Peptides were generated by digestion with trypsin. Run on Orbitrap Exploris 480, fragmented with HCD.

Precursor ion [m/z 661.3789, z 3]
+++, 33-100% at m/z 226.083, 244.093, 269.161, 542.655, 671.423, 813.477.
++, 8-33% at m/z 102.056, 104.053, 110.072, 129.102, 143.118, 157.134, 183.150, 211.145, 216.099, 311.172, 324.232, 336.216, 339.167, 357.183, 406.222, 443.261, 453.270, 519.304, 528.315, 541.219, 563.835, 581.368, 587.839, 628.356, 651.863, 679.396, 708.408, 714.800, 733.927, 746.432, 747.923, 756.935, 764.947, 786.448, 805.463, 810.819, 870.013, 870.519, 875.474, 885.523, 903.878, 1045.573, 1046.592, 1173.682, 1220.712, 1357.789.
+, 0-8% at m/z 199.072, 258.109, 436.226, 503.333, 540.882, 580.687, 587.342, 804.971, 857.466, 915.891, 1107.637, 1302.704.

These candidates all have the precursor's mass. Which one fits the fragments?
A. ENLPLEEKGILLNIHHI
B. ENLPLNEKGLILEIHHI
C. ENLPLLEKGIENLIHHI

Option C, ENLPLLEKGIENLIHHI. b and y ions with a match: 11 for A, 10 for B and 18 for C.

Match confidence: very high, 99%
Assignments: y2 269.16, y3 406.22, y4 519.30, y6 746.43, y7 875.47, y9 1045.57, y10 1173.68, y10++ 587.34, y11 1302.70, y11++ 651.86, y12++ 708.41, y13++ 764.95, y14++ 813.48, y14+++ 542.66, y15++ 870.01, b2 244.09, b3 357.18, b10 1107.64, b15++ 857.47, y14-NH3++ 804.97, b2-H2O 226.08, b3-H2O 339.17, b4-H2O 436.23, a1 102.06, a2 216.10, LP-CO internal 183.15, LP internal 211.15, PLLE internal 453.27, PLLEK internal 581.37, H immonium 110.07, y10++ M+1 587.84, y15++ M+1 870.52